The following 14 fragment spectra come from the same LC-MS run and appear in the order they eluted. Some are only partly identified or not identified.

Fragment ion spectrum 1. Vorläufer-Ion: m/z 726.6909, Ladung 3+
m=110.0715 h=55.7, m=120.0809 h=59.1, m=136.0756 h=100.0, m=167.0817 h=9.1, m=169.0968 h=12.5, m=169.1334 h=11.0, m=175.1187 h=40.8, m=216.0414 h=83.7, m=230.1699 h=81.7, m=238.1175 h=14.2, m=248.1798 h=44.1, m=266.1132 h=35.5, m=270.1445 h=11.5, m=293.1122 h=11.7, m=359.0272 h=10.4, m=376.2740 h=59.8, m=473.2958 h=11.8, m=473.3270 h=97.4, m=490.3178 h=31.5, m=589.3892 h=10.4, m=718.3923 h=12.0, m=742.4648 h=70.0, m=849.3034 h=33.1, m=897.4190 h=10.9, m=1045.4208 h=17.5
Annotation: 136.08: imm. Y; 169.10: int PA; 216.04: imm. Y(ph); 230.17: whole tag; 270.14: int PAT; 293.11: int YE; 376.27: y1; 473.33: y2; 742.46: y5; 849.30: b5; 1045.42: b7
Match: (tmt)-GM(ox)Y(ph)DGPVYEVPATPK(tmt) [90%]
Monoisotopic mass: 2177.0522 Da | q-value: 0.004 | Organism: Mus musculus

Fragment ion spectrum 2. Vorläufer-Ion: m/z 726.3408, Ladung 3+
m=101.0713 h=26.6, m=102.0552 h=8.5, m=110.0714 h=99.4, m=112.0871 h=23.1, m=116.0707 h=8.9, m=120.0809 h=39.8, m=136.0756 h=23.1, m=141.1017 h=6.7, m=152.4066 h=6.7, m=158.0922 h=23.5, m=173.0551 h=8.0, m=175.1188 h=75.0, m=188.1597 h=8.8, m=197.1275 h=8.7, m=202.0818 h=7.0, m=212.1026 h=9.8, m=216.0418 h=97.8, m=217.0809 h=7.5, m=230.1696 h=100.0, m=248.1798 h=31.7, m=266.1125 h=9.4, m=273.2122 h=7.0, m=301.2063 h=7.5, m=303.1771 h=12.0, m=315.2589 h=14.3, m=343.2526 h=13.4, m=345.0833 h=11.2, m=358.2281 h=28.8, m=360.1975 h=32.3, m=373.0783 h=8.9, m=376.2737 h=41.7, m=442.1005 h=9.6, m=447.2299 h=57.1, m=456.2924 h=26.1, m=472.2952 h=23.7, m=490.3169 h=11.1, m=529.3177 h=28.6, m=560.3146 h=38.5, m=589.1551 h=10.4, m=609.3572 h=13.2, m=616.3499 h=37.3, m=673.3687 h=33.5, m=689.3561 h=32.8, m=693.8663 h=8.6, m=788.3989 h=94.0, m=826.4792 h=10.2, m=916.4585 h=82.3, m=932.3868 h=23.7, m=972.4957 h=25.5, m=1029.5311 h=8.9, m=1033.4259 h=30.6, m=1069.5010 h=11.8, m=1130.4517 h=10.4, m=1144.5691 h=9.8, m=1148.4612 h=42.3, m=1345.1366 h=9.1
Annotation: 101.07: imm. Q; 102.06: imm. E; 112.09: imm. R-NH3; 136.08: imm. Y; 158.09: y1-NH3; 173.06: int GD; 175.12: y1; 202.08: int GSG; 216.04: imm. Y(ph); 217.08: int DT; 230.17: whole tag; 303.18: y3; 315.26: a1; 343.25: b1; 345.08: int TY(ph); 360.20: y4; 373.08: int Y(ph)E; 447.23: y5; 472.30: b2; 529.32: b3; 560.31: y6; 589.16: int DTY(ph)E; 616.35: b4; 673.37: b5; 689.36: y7; 788.40: b6; 916.46: b7; 932.39: y8; 1029.53: b8; 1033.43: y9; 1130.45: y10-H2O; 1144.57: b9; 1148.46: y10
Match: (tmt)-IEGSGDQIDTY(ph)ELSGGAR [99%]
Monoisotopic mass: 2175.9888 Da | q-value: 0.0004 | Organism: Mus musculus

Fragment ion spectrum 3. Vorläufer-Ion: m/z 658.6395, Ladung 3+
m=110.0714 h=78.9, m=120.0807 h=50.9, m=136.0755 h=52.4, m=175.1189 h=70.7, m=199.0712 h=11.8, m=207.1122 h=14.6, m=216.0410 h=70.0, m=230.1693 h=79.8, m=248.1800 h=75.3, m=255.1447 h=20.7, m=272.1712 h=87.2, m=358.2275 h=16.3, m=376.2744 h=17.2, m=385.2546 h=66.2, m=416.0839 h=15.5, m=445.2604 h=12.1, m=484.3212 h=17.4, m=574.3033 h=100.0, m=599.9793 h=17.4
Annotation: 136.08: imm. Y; 175.12: y1; 216.04: imm. Y(ph); 230.17: whole tag; 255.14: y2-NH3; 272.17: y2; 358.23: b1; 385.25: y3; 416.08: int GDY(ph); 445.26: b2; 484.32: y4; 574.30: b3
Match: (tmt)-QSEPGSEGDY(ph)MVLPR [85%]; or (tmt)-QSEPGS(ph)EGDYMVLPR [10%]
Too few site-determining ions to place the modification firmly.
Monoisotopic mass: 1972.8804 Da | Organism: Mus musculus

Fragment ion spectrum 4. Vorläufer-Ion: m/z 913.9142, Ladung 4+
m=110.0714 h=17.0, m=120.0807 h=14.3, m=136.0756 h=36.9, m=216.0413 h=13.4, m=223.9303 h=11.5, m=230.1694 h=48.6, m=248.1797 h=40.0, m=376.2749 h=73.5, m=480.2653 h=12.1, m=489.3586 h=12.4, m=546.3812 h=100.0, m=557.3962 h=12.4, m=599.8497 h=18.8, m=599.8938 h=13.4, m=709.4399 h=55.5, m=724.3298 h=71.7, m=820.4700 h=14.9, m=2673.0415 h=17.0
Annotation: 110.07: imm. H; 120.08: imm. F; 136.08: imm. Y; 216.04: imm. Y(ph); 230.17: whole tag; 376.27: y1; 480.27: b2; 489.36: y2; 546.38: y3; 709.44: y4; 724.33: b4; 820.47: y5-NH3
Match: (tmt)-SYEDPY(ph)C(cam)DDRVHFPASTDYSTQYGLK(tmt) [20%]; or (tmt)-SYEDPYC(cam)DDRVHFPASTDY(ph)STQYGLK(tmt) [15%]; or (tmt)-SYEDPYC(cam)DDRVHFPAS(ph)TDYSTQYGLK(tmt) [10%]; or (tmt)-SYEDPYC(cam)DDRVHFPASTDYS(ph)TQYGLK(tmt) [5%]; or anything else [50%]
Too few site-determining ions to place the modification firmly.

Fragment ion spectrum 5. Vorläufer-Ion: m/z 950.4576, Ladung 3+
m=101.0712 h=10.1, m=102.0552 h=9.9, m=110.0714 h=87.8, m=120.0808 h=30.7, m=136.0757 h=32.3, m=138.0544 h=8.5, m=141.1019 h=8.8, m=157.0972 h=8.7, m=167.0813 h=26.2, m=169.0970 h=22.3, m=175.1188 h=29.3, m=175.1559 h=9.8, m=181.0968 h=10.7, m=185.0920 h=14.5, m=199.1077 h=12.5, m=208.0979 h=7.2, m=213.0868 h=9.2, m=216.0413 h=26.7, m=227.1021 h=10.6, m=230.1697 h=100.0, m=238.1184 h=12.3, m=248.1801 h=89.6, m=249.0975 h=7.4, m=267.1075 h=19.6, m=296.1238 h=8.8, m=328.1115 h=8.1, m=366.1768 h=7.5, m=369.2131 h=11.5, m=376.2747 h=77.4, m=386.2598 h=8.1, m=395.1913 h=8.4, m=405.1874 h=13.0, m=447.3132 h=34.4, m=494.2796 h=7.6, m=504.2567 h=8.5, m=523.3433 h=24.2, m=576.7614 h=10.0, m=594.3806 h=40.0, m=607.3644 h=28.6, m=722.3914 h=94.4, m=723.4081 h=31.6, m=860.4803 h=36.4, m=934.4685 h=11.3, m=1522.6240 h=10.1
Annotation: 102.06: imm. E; 110.07: imm. H; 120.08: imm. F; 136.08: imm. Y; 157.10: int PS-CO; 167.08: int PS-H2O; 185.09: int PS; 213.09: int DP; 216.04: imm. Y(ph); 230.17: whole tag; 249.10: int HE-H2O; 267.11: int HE; 328.11: int DPD; 366.18: int VHE; 369.21: int PSLA; 376.27: y1; 447.31: y2; 494.28: b2; 594.38: y3; 607.36: b3; 722.39: b4; 860.48: y5; 934.47: b6; 1522.62: b10
Match: (tmt)-TYIDPDTY(ph)EDPSLAVHEFAK(tmt) [75%]; or (tmt)-TYIDPDT(ph)YEDPSLAVHEFAK(tmt) [10%]; or anything else [15%]
Too few site-determining ions to place the modification firmly.

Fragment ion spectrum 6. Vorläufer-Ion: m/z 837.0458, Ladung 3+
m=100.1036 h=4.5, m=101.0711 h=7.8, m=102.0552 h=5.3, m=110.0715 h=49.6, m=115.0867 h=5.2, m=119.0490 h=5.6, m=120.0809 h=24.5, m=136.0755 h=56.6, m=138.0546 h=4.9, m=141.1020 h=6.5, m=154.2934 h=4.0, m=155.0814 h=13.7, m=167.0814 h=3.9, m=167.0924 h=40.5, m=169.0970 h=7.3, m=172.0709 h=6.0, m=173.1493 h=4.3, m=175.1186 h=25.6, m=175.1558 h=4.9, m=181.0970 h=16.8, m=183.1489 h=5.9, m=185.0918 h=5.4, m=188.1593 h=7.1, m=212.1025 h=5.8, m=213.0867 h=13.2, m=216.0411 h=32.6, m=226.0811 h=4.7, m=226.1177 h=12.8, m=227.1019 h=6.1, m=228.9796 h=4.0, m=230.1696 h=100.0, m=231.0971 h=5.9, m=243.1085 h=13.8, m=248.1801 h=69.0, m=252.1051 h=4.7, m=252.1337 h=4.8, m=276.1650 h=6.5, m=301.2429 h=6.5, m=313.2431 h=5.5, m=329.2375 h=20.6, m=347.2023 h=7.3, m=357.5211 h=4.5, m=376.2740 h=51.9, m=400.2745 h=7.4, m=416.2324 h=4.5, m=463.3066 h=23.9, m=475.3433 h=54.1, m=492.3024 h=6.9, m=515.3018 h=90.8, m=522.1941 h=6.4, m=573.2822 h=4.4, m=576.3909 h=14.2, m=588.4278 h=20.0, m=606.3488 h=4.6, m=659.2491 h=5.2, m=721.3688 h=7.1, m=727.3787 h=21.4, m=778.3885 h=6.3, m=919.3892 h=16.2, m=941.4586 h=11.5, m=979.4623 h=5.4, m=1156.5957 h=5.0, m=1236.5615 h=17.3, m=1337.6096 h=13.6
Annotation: 136.08: imm. Y; 216.04: imm. Y(ph); 230.17: whole tag; 301.24: a1; 329.24: b1; 376.27: y1; 416.23: y4++; 475.34: y2; 492.30: b2; 588.43: y3; 606.35: b3; 721.37: b4; 778.39: b5; 941.46: b6
Match: (tmt)-VYNDGYDDDNYDY(ph)IVK(tmt) [65%]; or (tmt)-VYNDGYDDDNY(ph)DYIVK(tmt) [25%]; or (tmt)-VYNDGY(ph)DDDNYDYIVK(tmt) [5%]
Too few site-determining ions to place the modification firmly.
Organism: Mus musculus

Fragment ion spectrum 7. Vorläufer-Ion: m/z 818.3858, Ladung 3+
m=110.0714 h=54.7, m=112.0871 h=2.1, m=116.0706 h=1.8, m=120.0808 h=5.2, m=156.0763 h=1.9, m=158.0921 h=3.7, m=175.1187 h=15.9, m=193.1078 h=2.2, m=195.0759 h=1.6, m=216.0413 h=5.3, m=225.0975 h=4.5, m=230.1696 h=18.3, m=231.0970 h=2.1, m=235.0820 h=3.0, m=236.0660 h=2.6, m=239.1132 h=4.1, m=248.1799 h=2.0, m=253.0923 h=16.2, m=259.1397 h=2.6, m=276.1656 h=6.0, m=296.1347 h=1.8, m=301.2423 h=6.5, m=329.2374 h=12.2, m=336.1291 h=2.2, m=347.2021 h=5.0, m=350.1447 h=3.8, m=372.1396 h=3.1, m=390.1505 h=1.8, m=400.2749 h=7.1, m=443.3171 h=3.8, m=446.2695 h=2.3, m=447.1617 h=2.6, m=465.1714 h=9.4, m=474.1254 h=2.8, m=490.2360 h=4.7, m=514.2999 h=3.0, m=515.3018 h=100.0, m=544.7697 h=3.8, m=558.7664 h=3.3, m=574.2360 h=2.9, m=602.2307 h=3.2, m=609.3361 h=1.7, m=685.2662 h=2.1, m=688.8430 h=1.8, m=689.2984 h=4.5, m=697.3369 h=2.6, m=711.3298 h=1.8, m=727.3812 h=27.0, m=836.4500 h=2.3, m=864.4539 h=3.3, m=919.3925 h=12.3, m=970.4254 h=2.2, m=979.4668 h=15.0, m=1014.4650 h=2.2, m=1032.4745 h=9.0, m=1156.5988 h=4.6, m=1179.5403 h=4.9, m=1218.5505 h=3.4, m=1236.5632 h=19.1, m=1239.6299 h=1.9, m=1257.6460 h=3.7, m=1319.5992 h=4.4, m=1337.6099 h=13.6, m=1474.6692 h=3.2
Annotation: 110.07: imm. H; 112.09: imm. R-NH3; 120.08: imm. F; 158.09: y1-NH3; 175.12: y1; 216.04: imm. Y(ph); 225.10: int DH-CO; 230.17: whole tag; 231.10: int TE; 239.11: int HT; 253.09: int DH; 259.14: y2-NH3; 276.17: y2; 296.13: int HTG; 301.24: a1; 329.24: b1; 347.20: y3; 350.14: int PDH; 390.15: int HDH; 400.27: b2; 446.27: y4; 465.17: int DPDH; 474.13: int TEY(ph); 490.24: b7++; 515.30: b3; 558.77: b8++; 602.23: int PDHDH; 689.30: y5; 711.33: b11++; 727.38: b5; 919.39: y7; 979.47: b7; 1014.47: y8-H2O; 1032.47: y8; 1179.54: y9; 1218.55: y10-H2O; 1236.56: y10; 1319.60: y11-H2O; 1337.61: y11; 1474.67: y12
Match: (tmt)-VADPDHDHTGFLTEY(ph)VATR [99%]
Monoisotopic mass: 2452.1263 Da | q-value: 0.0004

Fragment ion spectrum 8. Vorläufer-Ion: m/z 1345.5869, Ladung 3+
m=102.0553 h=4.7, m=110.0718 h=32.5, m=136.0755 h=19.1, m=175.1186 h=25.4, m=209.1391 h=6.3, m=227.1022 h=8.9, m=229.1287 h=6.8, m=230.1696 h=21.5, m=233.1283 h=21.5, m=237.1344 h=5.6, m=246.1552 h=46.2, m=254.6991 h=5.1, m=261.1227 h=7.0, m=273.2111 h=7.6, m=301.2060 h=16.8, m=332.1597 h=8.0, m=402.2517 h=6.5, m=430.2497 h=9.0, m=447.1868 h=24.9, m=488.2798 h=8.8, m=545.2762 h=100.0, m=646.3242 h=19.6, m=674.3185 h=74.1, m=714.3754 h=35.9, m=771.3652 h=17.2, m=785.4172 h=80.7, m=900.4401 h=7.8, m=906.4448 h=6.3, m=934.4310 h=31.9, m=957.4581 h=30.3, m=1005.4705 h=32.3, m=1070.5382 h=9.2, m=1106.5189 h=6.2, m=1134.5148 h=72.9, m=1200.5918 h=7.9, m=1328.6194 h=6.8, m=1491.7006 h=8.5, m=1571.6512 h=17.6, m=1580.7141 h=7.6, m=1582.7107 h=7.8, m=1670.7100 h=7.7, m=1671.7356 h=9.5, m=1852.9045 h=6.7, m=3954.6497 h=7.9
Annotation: 102.06: imm. E; 110.07: imm. H; 136.08: imm. Y; 175.12: y1; 209.14: int HV-CO; 227.10: int EP; 229.13: y2-NH3; 230.17: whole tag; 233.13: int PY-CO; 237.13: int HV; 246.16: y2; 261.12: int PY; 273.21: a1; 301.21: b1; 332.16: int PYA; 402.25: a2; 430.25: b2; 447.19: int PYAD; 488.28: y4; 545.28: b3; 646.32: a4; 674.32: b4; 714.38: y6; 771.37: b5; 785.42: y7; 900.44: y8; 934.43: b6; 957.46: y9; 1005.47: b7; 1070.54: y10; 1106.52: a8; 1134.51: b8; 1328.62: y12; 1571.65: y13; 1670.71: y14
Match: (tmt)-AEDEPYAEPYADYGGLQEHVY(ph)EEIGDAPELEAR [65%]; or (tmt)-AEDEPYAEPYADY(ph)GGLQEHVYEEIGDAPELEAR [15%]; or (tmt)-AEDEPYAEPY(ph)ADYGGLQEHVYEEIGDAPELEAR [10%]
Too few site-determining ions to place the modification firmly.
Organism: Mus musculus

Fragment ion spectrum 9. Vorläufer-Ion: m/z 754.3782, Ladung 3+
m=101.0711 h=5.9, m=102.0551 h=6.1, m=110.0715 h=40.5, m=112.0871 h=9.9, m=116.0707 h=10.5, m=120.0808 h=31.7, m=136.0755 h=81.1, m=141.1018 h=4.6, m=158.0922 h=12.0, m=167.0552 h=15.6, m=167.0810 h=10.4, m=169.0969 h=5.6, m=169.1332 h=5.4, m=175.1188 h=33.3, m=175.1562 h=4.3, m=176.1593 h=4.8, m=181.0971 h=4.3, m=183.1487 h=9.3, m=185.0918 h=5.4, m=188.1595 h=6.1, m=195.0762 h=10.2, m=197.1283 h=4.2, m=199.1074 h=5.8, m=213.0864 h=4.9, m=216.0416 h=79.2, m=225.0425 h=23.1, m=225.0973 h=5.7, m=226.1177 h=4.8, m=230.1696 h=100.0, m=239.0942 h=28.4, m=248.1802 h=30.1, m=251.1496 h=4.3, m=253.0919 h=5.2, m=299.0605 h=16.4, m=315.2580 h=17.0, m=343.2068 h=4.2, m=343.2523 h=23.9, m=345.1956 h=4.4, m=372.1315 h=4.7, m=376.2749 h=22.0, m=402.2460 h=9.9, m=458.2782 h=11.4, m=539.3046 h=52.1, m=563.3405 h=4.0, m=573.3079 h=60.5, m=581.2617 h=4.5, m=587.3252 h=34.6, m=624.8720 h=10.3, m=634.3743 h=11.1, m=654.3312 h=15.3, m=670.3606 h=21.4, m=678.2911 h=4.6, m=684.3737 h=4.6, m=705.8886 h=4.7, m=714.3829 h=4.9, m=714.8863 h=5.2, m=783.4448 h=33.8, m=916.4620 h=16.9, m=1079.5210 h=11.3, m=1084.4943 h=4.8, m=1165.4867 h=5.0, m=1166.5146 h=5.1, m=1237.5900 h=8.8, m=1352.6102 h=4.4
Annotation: 102.06: imm. E; 110.07: imm. H; 112.09: imm. R-NH3; 136.08: imm. Y; 158.09: y1-NH3; 175.12: y1; 216.04: imm. Y(ph); 230.17: whole tag; 315.26: a1; 343.25: b1; 402.25: y3; 539.30: y4; 587.33: b3; 654.33: y5; 684.37: b4; 783.44: b5; 916.46: y7; 1079.52: y8
Match: (tmt)-IEDPVY(ph)GVYYVDHINR [85%]; or anything else [15%]
Monoisotopic mass: 2260.0768 Da | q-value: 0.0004 | Organism: Mus musculus

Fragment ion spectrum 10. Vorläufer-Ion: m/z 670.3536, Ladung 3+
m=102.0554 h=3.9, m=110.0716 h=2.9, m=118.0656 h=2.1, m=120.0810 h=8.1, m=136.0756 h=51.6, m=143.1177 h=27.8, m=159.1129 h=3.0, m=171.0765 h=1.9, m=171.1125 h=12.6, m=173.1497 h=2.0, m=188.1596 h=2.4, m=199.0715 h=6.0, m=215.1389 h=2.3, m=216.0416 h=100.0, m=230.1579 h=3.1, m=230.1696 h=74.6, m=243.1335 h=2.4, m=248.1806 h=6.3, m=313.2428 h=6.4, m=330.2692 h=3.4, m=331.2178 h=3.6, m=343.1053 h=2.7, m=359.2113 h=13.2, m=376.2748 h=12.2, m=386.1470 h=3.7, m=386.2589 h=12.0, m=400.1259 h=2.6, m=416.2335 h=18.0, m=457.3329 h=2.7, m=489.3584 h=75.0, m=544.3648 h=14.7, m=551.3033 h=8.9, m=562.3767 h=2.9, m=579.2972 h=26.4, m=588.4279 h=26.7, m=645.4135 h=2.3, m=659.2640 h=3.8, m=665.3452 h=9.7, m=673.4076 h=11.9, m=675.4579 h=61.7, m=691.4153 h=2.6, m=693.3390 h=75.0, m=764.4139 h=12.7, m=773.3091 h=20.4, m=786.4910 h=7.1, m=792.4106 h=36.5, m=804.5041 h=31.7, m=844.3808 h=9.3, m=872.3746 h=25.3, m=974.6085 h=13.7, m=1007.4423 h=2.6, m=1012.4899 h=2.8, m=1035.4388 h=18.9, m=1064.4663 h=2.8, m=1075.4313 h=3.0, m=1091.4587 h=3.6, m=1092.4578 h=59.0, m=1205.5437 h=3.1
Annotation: 102.06: imm. E; 136.08: imm. Y; 143.12: int GI-CO; 171.11: int GI; 215.14: int IE-CO; 216.04: imm. Y(ph); 230.17: whole tag; 243.13: int IE; 331.22: a1; 343.11: int VY(ph); 359.21: b1; 400.13: int VY(ph)G; 416.23: b2; 457.33: int VK(tmt); 489.36: y2; 544.36: int SVK(tmt); 551.30: a3; 579.30: b3; 588.43: y3; 665.35: a4; 673.41: int ESVK(tmt); 675.46: y4; 693.34: b4; 764.41: a5; 786.49: y5-H2O; 792.41: b5; 804.50: y5; 974.61: y7; 1007.44: a6; 1035.44: b6; 1064.47: a7; 1075.43: b7-NH3; 1092.46: b7; 1205.54: b8
Match: (tmt)-EGYNVY(ph)GIESVK(tmt)I [98%]
Monoisotopic mass: 2008.0324 Da | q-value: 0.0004 | Organism: Mus musculus

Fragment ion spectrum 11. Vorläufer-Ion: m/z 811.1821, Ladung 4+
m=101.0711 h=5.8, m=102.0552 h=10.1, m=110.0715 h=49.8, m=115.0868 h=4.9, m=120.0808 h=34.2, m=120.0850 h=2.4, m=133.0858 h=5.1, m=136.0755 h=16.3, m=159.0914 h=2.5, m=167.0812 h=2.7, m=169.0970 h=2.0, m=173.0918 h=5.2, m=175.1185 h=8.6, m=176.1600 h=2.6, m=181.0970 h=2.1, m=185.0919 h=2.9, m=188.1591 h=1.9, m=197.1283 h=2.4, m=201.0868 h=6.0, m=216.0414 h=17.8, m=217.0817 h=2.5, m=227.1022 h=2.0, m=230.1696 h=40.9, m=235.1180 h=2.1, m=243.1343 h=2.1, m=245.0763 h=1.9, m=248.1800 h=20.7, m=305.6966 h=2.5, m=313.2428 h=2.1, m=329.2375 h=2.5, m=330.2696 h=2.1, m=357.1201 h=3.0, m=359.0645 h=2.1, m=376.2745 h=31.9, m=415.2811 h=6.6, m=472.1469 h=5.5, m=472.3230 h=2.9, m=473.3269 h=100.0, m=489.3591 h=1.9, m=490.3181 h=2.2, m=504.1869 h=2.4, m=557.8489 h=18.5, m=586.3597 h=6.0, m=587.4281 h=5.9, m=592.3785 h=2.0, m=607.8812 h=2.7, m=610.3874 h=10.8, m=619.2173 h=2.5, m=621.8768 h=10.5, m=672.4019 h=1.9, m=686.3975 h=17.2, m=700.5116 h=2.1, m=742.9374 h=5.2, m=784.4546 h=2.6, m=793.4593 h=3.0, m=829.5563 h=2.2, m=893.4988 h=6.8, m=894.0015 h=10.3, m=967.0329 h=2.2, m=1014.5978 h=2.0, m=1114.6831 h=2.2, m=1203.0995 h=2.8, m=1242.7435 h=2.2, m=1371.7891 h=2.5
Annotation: 102.06: imm. E; 110.07: imm. H; 120.08: imm. F; 136.08: imm. Y; 173.09: int TA; 201.09: int AE; 216.04: imm. Y(ph); 217.08: int DE-CO; 230.17: whole tag; 235.12: int HP; 243.13: int IE; 245.08: int DE; 305.70: y3++; 357.12: int LY(ph); 359.06: int Y(ph)D; 376.27: y1; 415.28: b3++; 472.15: int LY(ph)D; 473.33: y2; 504.19: int FLY(ph); 557.85: b6++; 586.36: b7++; 587.43: b1; 592.38: y3-H2O; 610.39: y3; 619.22: int FLY(ph)D; 621.88: b8++; 686.40: b9++; 700.51: b2; 742.94: b10++; 784.45: b11-H2O++; 793.46: b11++; 829.56: b3; 893.50: b13++; 894.00: b13++ isotope; 967.03: b14++; 1114.68: b6; 1242.74: b8; 1371.79: b9
Match: (tmt)-K(tmt)IEIGDGAELTAEFLY(ph)DEVHPK(tmt) [99%]
Monoisotopic mass: 3240.6928 Da | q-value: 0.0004 | Organism: Mus musculus

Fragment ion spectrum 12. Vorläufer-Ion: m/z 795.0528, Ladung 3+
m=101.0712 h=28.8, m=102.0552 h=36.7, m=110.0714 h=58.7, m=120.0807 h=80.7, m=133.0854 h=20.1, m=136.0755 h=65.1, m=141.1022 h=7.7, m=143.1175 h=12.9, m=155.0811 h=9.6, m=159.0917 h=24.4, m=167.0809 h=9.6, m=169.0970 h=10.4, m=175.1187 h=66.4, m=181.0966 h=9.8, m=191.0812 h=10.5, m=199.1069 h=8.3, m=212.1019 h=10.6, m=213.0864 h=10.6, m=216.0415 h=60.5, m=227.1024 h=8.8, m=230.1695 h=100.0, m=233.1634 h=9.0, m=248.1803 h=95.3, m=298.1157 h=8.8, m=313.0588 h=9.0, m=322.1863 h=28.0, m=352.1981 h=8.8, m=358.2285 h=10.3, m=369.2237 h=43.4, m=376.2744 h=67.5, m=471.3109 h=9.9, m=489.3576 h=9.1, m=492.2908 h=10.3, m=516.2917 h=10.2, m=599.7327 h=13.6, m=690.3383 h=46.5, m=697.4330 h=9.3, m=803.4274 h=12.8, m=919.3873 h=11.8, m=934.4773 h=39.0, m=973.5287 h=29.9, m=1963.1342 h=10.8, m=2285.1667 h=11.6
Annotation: 101.07: imm. Q; 102.06: imm. E; 120.08: imm. F; 136.08: imm. Y; 175.12: y1; 216.04: imm. Y(ph); 230.17: whole tag; 322.19: y2; 358.23: b1; 492.29: y4; 690.34: b4; 803.43: b5; 973.53: b7
Match: (tmt)-QAC(cam)TLLGISESY(ph)QMGIFR [90%]
Monoisotopic mass: 2382.1316 Da | Organism: Mus musculus

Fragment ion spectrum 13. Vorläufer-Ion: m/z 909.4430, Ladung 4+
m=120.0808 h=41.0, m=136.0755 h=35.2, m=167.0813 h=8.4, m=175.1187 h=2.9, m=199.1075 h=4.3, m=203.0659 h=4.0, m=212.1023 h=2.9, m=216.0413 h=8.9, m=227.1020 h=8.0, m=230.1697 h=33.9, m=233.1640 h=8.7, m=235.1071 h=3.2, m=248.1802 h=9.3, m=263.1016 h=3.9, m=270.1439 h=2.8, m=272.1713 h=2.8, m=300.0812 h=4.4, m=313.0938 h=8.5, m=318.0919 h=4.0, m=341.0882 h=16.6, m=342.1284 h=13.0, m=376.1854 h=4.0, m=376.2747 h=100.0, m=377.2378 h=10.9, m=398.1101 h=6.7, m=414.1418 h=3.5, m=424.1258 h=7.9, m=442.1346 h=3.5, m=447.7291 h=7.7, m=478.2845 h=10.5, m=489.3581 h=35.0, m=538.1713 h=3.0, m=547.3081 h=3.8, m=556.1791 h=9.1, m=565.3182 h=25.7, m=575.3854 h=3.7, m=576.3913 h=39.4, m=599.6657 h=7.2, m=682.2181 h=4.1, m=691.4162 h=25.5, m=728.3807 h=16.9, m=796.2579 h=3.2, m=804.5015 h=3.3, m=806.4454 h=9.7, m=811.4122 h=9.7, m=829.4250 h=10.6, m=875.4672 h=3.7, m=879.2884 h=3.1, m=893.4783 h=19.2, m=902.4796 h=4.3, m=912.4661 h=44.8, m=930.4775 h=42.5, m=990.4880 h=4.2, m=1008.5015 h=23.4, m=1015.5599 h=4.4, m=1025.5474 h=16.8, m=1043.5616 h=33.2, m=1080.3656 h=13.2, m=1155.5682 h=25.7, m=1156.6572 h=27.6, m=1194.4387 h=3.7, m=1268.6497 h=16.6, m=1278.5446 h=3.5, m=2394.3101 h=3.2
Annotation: 120.08: imm. F; 136.08: imm. Y; 199.11: int PE-CO; 203.07: int DS; 212.10: int GGP; 227.10: int PE; 230.17: whole tag; 235.11: int FD-CO; 263.10: int FD; 300.08: int DSD-H2O; 318.09: int DSD; 342.13: int PED; 376.19: int LFD; 376.27: y1; 377.24: b1; 478.28: b2; 489.36: y2; 547.31: b3-H2O; 565.32: b3; 576.39: y3; 691.42: y4; 728.38: b4; 806.45: y5; 811.41: b5-H2O; 829.43: b5; 875.47: y6-H2O; 893.48: y6; 902.48: a6; 912.47: b6-H2O; 930.48: b6; 990.49: y7-H2O; 1008.50: y7; 1015.56: a7; 1025.55: b7-H2O; 1043.56: b7; 1155.57: y8; 1268.65: y9
Match: (tmt)-FTSYTTILPEDGGPYTNS(ph)ILFDSDDSIK(tmt) [35%]; or (tmt)-FTSYTTILPEDGGPY(ph)TNSILFDSDDSIK(tmt) [35%]; or (tmt)-FTSYTTILPEDGGPYT(ph)NSILFDSDDSIK(tmt) [30%]
Too few site-determining ions to place the modification firmly.
Organism: Mus musculus

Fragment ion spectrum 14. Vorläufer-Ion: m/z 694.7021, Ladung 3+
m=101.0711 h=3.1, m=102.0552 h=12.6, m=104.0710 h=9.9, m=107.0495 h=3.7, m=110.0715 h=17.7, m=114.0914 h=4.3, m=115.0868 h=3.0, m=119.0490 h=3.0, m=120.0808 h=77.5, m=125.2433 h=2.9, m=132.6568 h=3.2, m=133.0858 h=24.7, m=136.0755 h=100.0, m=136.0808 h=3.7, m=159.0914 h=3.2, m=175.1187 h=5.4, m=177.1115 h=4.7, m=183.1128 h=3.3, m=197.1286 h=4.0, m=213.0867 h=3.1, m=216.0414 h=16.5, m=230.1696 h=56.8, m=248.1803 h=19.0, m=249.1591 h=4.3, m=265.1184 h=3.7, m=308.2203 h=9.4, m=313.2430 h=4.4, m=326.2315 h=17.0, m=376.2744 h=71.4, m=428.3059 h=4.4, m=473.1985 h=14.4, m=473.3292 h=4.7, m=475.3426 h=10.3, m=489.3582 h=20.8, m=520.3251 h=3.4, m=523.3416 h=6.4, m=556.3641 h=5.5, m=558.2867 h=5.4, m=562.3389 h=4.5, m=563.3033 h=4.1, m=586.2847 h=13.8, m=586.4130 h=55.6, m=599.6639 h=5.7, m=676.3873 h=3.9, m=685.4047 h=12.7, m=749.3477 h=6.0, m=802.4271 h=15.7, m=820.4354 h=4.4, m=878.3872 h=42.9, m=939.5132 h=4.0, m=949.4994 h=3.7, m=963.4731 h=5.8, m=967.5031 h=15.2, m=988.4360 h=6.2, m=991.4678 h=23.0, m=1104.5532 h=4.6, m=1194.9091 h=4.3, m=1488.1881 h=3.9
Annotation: 102.06: imm. E; 136.08: imm. Y; 213.09: int DP; 216.04: imm. Y(ph); 230.17: whole tag; 376.27: y1; 473.20: b1; 489.36: y2; 558.29: a2; 586.28: b2; 586.41: y3; 749.35: b3; 878.39: b4; 963.47: a5; 991.47: b5; 1104.55: b6
Match: (tmt)-Y(ph)LYELLYNDPIK(tmt) [99%]
Monoisotopic mass: 2081.0892 Da | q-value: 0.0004 | Organism: Mus musculus

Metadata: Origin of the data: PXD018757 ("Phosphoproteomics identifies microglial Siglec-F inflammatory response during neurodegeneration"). This sample is of Mus musculus origin. The peptides come from proteins digested with trypsin. The fragmentation method was HCD.